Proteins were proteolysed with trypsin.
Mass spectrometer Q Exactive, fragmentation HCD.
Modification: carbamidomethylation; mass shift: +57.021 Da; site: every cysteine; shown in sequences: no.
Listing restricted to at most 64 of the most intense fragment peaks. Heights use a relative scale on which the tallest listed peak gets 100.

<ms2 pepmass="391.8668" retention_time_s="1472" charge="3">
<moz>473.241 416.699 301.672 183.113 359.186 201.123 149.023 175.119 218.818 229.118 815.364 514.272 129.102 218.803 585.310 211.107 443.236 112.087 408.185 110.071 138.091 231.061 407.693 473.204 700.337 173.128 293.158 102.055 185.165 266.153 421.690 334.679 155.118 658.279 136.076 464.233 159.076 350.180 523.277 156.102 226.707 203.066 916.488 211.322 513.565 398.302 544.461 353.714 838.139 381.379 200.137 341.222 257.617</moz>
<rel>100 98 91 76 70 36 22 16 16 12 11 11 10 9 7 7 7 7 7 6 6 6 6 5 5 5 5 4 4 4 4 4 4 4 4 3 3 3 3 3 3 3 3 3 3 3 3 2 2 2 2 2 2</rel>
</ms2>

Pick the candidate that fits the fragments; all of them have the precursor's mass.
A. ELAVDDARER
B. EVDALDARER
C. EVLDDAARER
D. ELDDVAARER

Answer: C

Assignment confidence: very strong
Peaks accounted for:
mz,ion
473.24,y8 2+
416.70,y7 2+
301.67,y5 2+
359.19,y6 2+
201.12,a2
175.12,y1
229.12,b2
815.36,y7-NH3
514.27,y4-NH3
585.31,y5-NH3
211.11,b2-H2O
443.24,y3-NH3
112.09,imm R-NH3
408.19,y7-NH3 2+
231.06,internal-DD
407.69,y7-H2O 2+
700.34,y6-NH3
293.16,y5-NH3 2+
102.06,a1
266.15,y4 2+
464.23,y8-H2O 2+
350.18,y6-H2O 2+
203.07,internal-DD-CO